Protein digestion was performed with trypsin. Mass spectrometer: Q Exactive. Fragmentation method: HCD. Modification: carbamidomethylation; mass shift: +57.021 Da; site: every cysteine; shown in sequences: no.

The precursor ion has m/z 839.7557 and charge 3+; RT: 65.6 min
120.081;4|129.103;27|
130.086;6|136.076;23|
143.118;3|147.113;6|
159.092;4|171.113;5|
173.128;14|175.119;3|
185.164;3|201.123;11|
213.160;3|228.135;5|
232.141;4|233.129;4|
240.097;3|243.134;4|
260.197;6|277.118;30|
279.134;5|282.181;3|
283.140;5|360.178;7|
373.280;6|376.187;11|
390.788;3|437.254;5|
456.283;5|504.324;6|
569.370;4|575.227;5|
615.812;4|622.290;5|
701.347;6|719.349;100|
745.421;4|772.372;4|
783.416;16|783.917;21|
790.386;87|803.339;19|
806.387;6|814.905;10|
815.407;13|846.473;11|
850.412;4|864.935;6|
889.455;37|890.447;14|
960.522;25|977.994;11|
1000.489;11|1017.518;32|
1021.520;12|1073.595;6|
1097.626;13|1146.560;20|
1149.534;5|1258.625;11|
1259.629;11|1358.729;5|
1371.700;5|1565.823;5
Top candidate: DDKTDEVKVEVLEQVAPNFEGR (almost certain, 99%)
Intensity explained: 61%
Backbone bonds with an ion: 12 of 21
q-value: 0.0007
Residues the ladder does not order: D1-D5, E6-V7, K8-E10, N18-E20
Peak annotations:
ion	m/z
immonium F	120.081
internal-VA-CO	143.118
internal-VA	171.113
y1	175.119
internal-VL-CO	185.164
internal-VL	213.160
internal-QV	228.135
y2	232.141
internal-LE	243.134
internal-FE	277.118
internal-APN	283.140
y6(2+)	360.178
internal-EVKV	456.283
b5	575.227
y5	622.290
y6-H2O	701.347
y6	719.349
y7-H2O	772.372
y7	790.386
b7	803.339
b14-NH3(2+)	806.387
b14(2+)	814.905
b14(2+) isotope	815.407
y8	889.455
y9-NH3	1000.489
y9	1017.518
y10	1146.560
b11	1258.625
y11	1259.629
y12	1358.729
b12	1371.700